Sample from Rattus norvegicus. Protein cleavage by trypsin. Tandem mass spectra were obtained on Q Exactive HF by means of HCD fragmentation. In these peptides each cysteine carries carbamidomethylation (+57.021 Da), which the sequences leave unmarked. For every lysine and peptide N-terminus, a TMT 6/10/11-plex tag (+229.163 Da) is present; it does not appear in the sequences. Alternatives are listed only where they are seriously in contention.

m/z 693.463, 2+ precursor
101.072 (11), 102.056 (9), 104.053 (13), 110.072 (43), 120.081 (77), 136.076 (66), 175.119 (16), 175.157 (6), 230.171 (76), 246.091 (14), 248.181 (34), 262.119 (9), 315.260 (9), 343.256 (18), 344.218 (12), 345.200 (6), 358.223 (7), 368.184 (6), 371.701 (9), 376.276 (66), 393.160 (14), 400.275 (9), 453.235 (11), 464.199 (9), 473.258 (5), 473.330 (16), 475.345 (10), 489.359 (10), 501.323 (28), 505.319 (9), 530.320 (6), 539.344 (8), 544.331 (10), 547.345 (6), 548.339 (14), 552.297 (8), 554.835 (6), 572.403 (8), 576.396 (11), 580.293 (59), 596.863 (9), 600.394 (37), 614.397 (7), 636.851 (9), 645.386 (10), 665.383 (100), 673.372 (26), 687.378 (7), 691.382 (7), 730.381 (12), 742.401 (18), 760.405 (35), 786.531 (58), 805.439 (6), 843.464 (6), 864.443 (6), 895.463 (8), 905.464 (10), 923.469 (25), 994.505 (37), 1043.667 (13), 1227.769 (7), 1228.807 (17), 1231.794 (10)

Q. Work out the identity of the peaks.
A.
mz,ion
376.276,y(1)
475.345,y(2)
576.396,y(3)
786.531,y(5)
1043.667,y(8)
343.256,b(1)
400.275,b(2)
501.323,b(3)
600.394,b(4)
315.260,a(1)
473.330,a(3)
230.171,whole tag

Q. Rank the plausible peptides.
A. LGTVPLTVK
How sure: 99%
Other possibilities: none

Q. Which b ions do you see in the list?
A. b1, b2, b3 and b4.

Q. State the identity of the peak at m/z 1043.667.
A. Ion y(8) is the peak at m/z 1043.667: the last 8 residues (GTVPLTVK), charge 1+.